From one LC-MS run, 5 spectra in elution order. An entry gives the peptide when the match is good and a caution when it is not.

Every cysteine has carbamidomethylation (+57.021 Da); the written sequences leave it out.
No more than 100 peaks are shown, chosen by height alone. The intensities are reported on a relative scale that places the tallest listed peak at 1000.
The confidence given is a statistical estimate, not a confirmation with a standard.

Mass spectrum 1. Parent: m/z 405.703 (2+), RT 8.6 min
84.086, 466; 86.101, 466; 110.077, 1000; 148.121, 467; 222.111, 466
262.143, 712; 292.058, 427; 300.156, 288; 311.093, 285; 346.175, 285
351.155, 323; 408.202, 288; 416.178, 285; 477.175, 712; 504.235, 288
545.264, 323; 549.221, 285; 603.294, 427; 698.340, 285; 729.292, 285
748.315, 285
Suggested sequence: none found

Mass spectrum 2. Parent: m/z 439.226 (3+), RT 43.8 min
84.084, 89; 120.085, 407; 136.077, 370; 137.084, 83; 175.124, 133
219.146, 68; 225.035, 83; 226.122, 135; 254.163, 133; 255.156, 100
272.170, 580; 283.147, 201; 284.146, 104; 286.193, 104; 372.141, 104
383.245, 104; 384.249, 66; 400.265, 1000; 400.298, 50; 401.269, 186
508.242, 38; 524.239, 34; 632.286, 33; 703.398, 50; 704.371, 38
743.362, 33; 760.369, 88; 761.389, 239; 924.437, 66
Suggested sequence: none found

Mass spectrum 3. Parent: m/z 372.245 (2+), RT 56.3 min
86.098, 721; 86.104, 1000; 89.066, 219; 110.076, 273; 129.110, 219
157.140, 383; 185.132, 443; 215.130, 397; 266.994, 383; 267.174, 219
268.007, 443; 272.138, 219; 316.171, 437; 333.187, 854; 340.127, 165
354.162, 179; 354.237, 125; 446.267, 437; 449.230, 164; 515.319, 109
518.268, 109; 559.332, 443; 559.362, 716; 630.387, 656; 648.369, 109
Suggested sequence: IAIITGR (80%)
Marked peaks: imm(L/I) (86.098), b2 (185.132), y4-NH3(2+) (215.130), y3 (333.187), y4 (446.267), y5 (559.362), y6 (630.387)

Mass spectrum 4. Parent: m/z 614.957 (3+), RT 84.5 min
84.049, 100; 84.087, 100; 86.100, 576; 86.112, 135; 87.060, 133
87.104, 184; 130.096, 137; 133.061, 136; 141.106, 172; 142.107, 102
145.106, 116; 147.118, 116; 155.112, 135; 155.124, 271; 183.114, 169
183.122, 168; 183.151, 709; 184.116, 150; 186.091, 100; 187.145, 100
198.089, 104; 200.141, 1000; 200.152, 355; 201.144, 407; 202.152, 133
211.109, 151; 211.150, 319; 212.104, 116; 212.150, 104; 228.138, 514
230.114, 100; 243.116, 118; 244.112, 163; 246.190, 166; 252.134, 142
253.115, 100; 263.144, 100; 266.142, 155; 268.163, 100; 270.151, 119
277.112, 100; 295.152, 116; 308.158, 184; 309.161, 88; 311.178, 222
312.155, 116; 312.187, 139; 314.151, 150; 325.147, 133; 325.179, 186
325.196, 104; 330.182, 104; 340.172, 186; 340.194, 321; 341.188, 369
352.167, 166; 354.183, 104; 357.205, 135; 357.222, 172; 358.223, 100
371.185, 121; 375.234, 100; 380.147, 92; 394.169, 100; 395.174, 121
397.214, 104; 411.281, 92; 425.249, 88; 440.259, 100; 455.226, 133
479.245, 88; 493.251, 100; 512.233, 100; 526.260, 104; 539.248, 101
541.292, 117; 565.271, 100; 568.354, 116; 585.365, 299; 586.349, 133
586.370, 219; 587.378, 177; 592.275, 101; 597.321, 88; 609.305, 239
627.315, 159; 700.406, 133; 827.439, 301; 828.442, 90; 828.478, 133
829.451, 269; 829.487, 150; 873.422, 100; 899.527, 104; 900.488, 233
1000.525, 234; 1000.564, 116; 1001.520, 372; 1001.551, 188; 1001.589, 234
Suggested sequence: none found

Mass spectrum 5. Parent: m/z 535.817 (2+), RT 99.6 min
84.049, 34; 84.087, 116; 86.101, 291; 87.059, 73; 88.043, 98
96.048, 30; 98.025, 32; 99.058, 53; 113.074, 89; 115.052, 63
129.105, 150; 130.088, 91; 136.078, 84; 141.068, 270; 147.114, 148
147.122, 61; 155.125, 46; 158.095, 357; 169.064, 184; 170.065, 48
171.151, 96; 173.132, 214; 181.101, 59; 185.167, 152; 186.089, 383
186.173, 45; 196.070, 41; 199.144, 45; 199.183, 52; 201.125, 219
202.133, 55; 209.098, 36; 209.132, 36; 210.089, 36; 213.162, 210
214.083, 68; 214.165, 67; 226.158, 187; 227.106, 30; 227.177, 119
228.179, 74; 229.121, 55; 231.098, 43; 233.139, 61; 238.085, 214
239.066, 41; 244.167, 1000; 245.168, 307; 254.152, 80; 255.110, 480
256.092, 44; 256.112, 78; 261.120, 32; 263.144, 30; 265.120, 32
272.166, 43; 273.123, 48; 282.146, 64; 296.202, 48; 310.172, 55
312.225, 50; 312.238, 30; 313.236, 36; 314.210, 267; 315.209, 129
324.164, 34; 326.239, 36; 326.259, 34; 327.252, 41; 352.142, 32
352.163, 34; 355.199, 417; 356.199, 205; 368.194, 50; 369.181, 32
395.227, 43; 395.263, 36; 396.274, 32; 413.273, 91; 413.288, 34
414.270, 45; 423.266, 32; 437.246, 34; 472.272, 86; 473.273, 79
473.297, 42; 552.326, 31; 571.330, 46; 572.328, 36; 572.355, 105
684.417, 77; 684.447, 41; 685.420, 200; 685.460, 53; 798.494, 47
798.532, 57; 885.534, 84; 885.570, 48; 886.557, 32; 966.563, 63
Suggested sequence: NASILVVEPK at M+1 (90%)
Cleavages seen: 6 of 9
Marked peaks: y1-H2O (129.105), y1-NH3 (130.088), y1 (147.114), a2 (158.095), b2-NH3 (169.064), b2-NH3 M+1 (170.065), b2 (186.089), y2-H2O (226.158), y2 (244.167), y2 M+1 (245.168), b3-H2O (255.110), b3-NH3 (256.092), b3-H2O M+1 (256.112), b3 (273.123), SIL internal (314.210), y3-H2O (355.199), y3-H2O M+1 (356.199), b4-H2O (368.194), b4-NH3 (369.181), y4 (472.272), y6 (684.417), y6 M+1 (685.420)

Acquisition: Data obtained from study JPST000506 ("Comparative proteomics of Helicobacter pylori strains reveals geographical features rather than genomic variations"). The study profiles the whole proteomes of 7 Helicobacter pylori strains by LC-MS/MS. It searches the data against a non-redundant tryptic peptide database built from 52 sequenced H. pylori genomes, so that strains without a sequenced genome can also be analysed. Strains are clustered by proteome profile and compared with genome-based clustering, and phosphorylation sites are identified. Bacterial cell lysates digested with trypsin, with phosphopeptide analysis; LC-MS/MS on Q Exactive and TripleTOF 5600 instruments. Recorded for this sample: organism: Helicobacter pylori. Enzyme used for proteolysis: trypsin.